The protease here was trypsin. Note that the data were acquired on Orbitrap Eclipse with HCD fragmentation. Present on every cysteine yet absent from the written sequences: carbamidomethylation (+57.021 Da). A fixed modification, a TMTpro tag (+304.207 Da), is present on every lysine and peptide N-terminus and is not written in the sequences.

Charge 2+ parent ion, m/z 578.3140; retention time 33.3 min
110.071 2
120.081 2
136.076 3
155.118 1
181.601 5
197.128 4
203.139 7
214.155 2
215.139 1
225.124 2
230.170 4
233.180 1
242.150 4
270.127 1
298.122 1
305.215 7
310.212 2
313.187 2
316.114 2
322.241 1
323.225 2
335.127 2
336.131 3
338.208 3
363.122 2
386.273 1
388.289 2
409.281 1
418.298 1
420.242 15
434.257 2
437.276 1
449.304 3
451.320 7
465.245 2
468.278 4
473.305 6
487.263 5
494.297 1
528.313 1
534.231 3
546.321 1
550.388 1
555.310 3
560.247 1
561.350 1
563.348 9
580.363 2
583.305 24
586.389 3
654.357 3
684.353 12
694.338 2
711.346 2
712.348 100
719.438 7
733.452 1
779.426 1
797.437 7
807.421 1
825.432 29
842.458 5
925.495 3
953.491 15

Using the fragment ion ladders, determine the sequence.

Precursor record: m/z 578.3140 | charge 2+ | neutral mass 1154.613 Da.

The b ions, taken from the N-terminus, build up from a proton (1.007):
b1 420.242: +419.235 = D with the terminal +304.21
b2 583.305: +163.063 = Y
b3 712.348: +129.043 = E
b4 825.432: +113.084 = L/I
b5 953.491: +128.059 = Q
Gap between the last b ion and the whole peptide (MH+, less water): 184.12 = possibly A + L/I (order not shown)

The steps fix DYELQ[184.12 Da], where a mass stands for residues that they leave open. Read L as L or I.

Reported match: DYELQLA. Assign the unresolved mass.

LA accounts for the 184.12 gap (calc. 184.121).
Its calculated mass is 1154.614 Da, and the precursor gives 1154.613.

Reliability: good, 95%
Assigned peaks: 712.35 [b3], 825.43 [b4], 583.31 [b2], 420.24 [b1], 953.49 [b5], 684.35 [a3], 203.14 [y2], 797.44 [a4], 305.22 [whole tag], 242.15 [int. LQ], 925.50 [a5], 136.08 [immonium Y], 555.31 [a2], 313.19 [y3-H2O], 694.34 [b3-H2O], 214.16 [int. LQ-CO], 807.42 [b4-H2O]